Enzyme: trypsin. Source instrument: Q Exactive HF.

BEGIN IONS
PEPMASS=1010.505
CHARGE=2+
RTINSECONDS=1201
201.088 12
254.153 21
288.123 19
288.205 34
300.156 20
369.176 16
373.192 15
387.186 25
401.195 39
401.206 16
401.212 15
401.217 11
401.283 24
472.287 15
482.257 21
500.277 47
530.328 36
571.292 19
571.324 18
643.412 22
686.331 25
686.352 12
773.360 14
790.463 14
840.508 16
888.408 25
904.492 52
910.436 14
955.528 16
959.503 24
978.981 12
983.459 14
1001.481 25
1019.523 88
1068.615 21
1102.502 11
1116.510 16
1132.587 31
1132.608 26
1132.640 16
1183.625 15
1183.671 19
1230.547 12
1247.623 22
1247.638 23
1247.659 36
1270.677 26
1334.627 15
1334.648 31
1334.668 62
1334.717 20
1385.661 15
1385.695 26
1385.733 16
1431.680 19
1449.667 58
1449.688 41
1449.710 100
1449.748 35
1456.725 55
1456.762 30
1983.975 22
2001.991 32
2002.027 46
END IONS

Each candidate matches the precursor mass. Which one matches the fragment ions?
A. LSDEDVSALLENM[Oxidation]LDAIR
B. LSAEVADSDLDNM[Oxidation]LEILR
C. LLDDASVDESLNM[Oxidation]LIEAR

LSAEVADSDLDNM[Oxidation]LEILR, choice B. The counts of b and y ions that match are 2 for A, 20 for B and 0 for C.

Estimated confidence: very strong
Peak labels: 201.088 internal AE | 254.153 b3-H2O | 288.205 y2 | 300.156 internal AEV | 387.186 internal SAEV | 401.206 b4 | 401.283 y3 | 482.257 b5-H2O | 500.277 b5 | 530.328 y4 | 643.412 y5 | 686.331 b7 | 773.360 b8 | 790.463 y6 | 888.408 b9 | 904.492 y7 | 910.436 y16^2+ | 955.528 y8-CH4SO | 983.459 b10-H2O | 1001.481 b10 | 1019.523 y8 | 1116.510 b11 | 1132.608 y9 | 1230.547 b12 | 1247.623 y10 | 1334.668 y11 | 1385.695 y12-CH4SO | 1431.680 y12-H2O | 1449.688 y12 | 1456.725 y13-CH4SO